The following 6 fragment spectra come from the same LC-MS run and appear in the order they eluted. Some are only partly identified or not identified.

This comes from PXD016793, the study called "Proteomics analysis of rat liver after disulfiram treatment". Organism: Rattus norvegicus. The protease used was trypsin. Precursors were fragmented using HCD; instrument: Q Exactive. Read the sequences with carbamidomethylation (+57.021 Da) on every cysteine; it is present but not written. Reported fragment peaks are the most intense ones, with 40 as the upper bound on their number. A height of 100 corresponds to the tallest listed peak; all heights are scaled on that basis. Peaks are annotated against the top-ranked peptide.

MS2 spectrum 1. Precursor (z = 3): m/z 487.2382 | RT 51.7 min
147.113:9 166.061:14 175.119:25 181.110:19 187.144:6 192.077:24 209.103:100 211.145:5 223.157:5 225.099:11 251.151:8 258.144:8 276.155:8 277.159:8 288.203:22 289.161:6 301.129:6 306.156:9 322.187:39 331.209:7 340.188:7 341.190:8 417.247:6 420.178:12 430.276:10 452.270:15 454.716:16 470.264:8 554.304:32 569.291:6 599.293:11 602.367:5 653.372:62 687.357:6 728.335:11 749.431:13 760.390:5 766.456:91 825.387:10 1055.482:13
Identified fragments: 147.113 is y1, 569.291 is y5, 1055.482 is y10
Peptide: VPAHPSGNMSSFTK
P(correct): 60%

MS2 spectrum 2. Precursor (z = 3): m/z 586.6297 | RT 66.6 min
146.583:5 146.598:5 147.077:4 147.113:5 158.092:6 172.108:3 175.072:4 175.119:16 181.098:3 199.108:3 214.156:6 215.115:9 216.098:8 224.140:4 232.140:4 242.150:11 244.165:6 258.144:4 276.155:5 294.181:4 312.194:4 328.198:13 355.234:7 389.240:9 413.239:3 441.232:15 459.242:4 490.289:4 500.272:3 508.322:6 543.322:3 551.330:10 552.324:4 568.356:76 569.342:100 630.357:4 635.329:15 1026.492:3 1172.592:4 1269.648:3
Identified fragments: 147.113 is y1, 244.165 is y2, 1172.592 is y10, 1269.648 is y11, 635.329 is y11^2, 175.072 is b2, 355.234 is y3-NH3, 147.077 is a2
Peptide: SSSQVPPMLQDTDKPK
P(correct): 90%
PTMs: none
Theoretical neutral mass: 1756.8665 Da
Matched intensity: 12%
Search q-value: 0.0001

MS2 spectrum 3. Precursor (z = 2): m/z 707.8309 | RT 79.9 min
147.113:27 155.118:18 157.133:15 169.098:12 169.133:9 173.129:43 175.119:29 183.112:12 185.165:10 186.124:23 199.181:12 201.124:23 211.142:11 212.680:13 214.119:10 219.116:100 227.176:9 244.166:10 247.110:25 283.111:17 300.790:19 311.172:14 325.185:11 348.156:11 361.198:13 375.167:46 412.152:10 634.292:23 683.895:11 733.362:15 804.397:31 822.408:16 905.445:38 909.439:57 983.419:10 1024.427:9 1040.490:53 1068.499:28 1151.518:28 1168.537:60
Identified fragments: 175.119 is y1, 822.408 is y7, 909.439 is y8, 1040.490 is y9, 1168.537 is y10, 247.110 is b2, 375.167 is b3, 804.397 is y7-H2O, 1151.518 is y10-NH3, 183.112 is b2-CH4SO, 311.172 is b3-CH4SO, 219.116 is a2, 173.129 is SI-CO internal, 201.124 is SI internal
Peptide: M[Oxidation]VQMSICSSLSR
P(correct): 90%
PTMs: oxidation on M1
Theoretical neutral mass: 1413.6414 Da
Matched intensity: 58%
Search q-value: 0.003

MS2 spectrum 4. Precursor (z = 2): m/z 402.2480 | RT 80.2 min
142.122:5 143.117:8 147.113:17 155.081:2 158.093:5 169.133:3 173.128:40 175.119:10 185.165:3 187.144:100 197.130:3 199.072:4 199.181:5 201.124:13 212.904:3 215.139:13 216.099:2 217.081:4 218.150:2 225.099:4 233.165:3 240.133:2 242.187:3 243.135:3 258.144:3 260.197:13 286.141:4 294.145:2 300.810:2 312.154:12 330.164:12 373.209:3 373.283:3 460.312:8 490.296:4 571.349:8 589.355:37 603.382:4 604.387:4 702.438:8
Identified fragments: 147.113 is y1, 260.197 is y2, 373.283 is y3, 460.312 is y4, 589.355 is y5, 702.438 is y6, 215.139 is b2, 242.187 is y2-H2O, 571.349 is y5-H2O, 197.130 is b2-H2O, 187.144 is a2, 173.128 is SL-CO internal, 199.072 is ES-H2O internal, 201.124 is SL internal, 217.081 is ES internal, 243.135 is LE internal, 312.154 is LES-H2O internal, 330.164 is LES internal
Peptide: TLESLLK
P(correct): 99%
PTMs: none
Theoretical neutral mass: 802.4800 Da
Matched intensity: 78%
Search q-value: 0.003

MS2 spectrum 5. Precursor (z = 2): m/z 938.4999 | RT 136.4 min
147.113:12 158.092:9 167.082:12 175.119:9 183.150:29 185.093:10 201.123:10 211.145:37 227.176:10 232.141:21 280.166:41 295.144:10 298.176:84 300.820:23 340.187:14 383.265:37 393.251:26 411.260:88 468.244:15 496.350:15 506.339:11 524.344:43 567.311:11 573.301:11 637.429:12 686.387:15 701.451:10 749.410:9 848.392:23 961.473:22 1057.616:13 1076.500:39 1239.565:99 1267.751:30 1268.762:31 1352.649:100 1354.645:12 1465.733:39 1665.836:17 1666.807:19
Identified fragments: 175.119 is y1, 232.141 is y2, 848.392 is y7, 961.473 is y8, 1076.500 is y9, 1239.565 is y10, 1352.649 is y11, 1465.733 is y12, 1665.836 is y14, 211.145 is b2, 298.176 is b3, 411.260 is b4, 524.344 is b5, 637.429 is b6, 158.092 is y1-NH3, 280.166 is b3-H2O, 393.251 is b4-H2O, 506.339 is b5-H2O, 183.150 is a2, 383.265 is a4, 496.350 is a5, 167.082 is PS-H2O internal, 185.093 is PS internal, 201.123 is SL internal, 227.176 is LI internal
Peptide: IPSLIIYDIMNELEGR
P(correct): 99%
PTMs: none
Theoretical neutral mass: 1874.9812 Da
Matched intensity: 78%
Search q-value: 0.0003

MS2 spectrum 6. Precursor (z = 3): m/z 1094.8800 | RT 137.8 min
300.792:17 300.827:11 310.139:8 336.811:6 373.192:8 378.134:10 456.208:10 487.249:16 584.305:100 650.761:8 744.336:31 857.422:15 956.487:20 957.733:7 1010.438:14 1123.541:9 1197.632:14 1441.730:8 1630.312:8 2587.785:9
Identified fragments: 487.249 is y4, 584.305 is y5, 744.336 is y6, 857.422 is y7, 956.487 is y8, 1197.632 is y10, 1010.438 is b9, 1123.541 is b10, 310.139 is PPD internal, 373.192 is VIC internal
Peptide: ALIDM[Oxidation]YTEGILDLTEMIM[Oxidation]QLVICPPDQK
P(correct): 45%
Next best: ALIDM[Oxidation]YTEGILDLTEM[Oxidation]IMQLVICPPDQK - 45%
Localization is not certain.